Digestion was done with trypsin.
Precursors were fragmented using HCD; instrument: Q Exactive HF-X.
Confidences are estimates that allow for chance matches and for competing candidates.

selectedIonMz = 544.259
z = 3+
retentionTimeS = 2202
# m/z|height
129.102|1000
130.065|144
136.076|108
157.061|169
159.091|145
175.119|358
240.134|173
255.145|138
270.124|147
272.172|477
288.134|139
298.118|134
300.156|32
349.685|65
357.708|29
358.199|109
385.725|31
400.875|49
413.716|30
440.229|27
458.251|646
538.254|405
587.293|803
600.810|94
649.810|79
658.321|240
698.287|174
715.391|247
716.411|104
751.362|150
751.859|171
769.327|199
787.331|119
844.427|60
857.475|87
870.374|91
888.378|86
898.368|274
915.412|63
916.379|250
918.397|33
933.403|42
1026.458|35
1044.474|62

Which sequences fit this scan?
- EWDREAEKEWPR - almost certain, 99%

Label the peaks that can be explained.
175.119: y1; 272.172: y2; 458.251: y3; 587.293: y4; 715.391: y5; 358.199: y5++; 844.427: y6; 600.810: y9++; 400.875: y9+++; 658.321: y10++; 751.362: y11++; 787.331: b6; 916.379: b7; 1044.474: b8; 255.145: y2-NH3; 349.685: y5-NH3++; 413.716: y6-H2O++; 649.810: y10-NH3++; 298.118: b2-H2O; 698.287: b5-H2O; 769.327: b6-H2O; 898.368: b7-H2O; 1026.458: b8-H2O; 288.134: a2; 888.378: a7; 538.254: p-H2O+++; 159.091: immonium W; 751.859: y11++ isotope